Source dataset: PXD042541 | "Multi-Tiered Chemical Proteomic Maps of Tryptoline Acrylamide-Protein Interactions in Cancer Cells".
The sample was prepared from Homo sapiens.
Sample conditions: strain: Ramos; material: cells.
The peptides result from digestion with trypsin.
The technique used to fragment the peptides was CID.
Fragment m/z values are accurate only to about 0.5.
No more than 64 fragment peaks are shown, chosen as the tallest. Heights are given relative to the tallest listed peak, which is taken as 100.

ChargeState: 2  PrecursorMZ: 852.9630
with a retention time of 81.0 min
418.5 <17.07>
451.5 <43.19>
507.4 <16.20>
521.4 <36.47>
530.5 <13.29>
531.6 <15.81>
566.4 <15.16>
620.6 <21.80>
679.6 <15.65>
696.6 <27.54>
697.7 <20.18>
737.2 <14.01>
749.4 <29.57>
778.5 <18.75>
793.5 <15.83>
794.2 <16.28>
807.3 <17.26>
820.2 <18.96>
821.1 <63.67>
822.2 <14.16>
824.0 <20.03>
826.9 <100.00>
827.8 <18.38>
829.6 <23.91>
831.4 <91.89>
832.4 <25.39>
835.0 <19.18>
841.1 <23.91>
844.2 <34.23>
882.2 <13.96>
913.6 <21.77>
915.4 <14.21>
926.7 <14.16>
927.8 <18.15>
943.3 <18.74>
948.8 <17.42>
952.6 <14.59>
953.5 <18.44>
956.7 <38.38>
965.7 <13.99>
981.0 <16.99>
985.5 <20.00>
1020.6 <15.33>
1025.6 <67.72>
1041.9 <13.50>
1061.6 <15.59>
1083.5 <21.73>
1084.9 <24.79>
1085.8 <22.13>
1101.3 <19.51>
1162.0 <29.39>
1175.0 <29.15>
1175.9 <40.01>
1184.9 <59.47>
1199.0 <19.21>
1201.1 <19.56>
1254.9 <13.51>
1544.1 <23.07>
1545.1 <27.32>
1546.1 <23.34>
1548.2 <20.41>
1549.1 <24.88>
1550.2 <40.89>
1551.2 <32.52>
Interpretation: [TMTpro]-TDVEGTLFVYTR, fairly confident
Molecular formula: C71[13C]7H122N16[15N]2O24 | Theoretical neutral mass: 1703.9055 Da | Explained intensity: 15% | Precursor neutral mass: 1703.911 Da | Order not shown by the fragments: T1-D2, G5-L7, F8-R12
Fragment matches:
| m/z | ion |
|---|---|
| 956.7 | y8 |
| 1184.9 | y10 |
| 521.4 | b2 |
| 620.6 | b3 |
| 749.4 | b4 |
| 1020.6 | b7 |
| 778.5 | a5 |
| 844.2 | precursor-H2O++ |